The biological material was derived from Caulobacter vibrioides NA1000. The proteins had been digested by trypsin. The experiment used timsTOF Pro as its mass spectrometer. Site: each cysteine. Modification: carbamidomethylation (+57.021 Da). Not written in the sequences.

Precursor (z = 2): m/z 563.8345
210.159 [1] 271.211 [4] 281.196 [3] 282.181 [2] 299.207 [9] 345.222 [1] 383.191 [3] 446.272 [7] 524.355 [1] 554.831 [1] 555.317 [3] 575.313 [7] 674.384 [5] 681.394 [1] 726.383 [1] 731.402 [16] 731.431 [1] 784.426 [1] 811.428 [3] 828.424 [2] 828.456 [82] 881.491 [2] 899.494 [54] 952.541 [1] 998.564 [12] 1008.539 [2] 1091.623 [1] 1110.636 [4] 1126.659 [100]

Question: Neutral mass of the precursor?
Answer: Result 1125.654 Da; calc: (m/z − 1.00728) × 2.

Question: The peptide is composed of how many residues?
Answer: A total of 11 residues.

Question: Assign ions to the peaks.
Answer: 345.22 = y3 +AVR; 446.27 = y4 +T; 575.31 = y5 +E; 674.38 = y6 +V; 731.40 = y7 +G; 828.46 = y8 +P; 899.49 = y9 +A; 998.56 = y10 +V; 299.21 = b3 +KVA; 681.39 = b7; 952.54 = b10 +TAV; 811.43 = y8-17; 881.49 = y9-18; 210.16 = b2-18; 281.20 = b3-18; 282.18 = b3-17; 271.21 = a3; 554.83 = precursor-18^2; 555.32 = precursor-17^2; 1126.66 = precursor; 383.19 = int PGVE

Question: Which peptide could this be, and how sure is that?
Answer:
* KVAPGVETAVR [high, 99%]

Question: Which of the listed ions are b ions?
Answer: b3, b7 and b10.